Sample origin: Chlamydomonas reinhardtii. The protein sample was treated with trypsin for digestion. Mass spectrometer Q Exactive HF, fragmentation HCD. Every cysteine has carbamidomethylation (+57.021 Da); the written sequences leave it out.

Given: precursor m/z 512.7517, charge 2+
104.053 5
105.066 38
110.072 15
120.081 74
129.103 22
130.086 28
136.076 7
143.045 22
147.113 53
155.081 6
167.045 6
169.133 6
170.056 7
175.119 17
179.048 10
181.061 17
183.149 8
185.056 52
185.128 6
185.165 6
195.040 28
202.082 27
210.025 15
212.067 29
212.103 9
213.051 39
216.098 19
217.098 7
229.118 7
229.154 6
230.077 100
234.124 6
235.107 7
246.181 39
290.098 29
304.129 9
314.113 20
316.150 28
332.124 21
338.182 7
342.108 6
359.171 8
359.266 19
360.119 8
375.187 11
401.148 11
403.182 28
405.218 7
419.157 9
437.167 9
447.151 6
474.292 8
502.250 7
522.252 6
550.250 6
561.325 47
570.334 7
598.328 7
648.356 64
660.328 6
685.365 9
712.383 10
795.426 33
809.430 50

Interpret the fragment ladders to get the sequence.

Precursor m/z 512.7517 at 2+ works out to 1023.489 Da neutral mass.

y series from the C-terminal end, starting value H2O + H+ (19.018):
y1 147.113: +128.095 = K
y2 246.181: +99.068 = V
y3 359.266: +113.085 = L/I
y4 474.292: +115.026 = D
y5 561.325: +87.033 = S
y6 648.356: +87.031 = S
y7 795.426: +147.070 = F
Last y -> MH+ (whole peptide): 229.07 = a gap that may be D + N (this step gives no order)

Sequence with mass gaps: <gap 229.07>FSSDLVK. I and L are not distinguished.

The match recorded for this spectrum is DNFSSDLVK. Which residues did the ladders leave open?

DN weighs 229.070, for the gap of 229.07.
The whole peptide comes to 1023.487 Da, against 1023.489 measured.

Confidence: 0.99
Ion assignments:
120.081 Imm-F
129.103 y1-H2O
130.086 y1-NH3
147.113 y1
202.082 a2
212.067 b2-H2O
213.051 b2-NH3
217.098 int. FS-H2O
229.118 int. DL
229.154 y2-NH3
230.077 b2
235.107 int. FS
246.181 y2
290.098 int. SSD
316.150 int. SDL
359.266 y3
360.119 b3-NH3
403.182 int. SSDL
437.167 int. FSSD
447.151 b4-NH3
474.292 y4
561.325 y5
648.356 y6
795.426 y7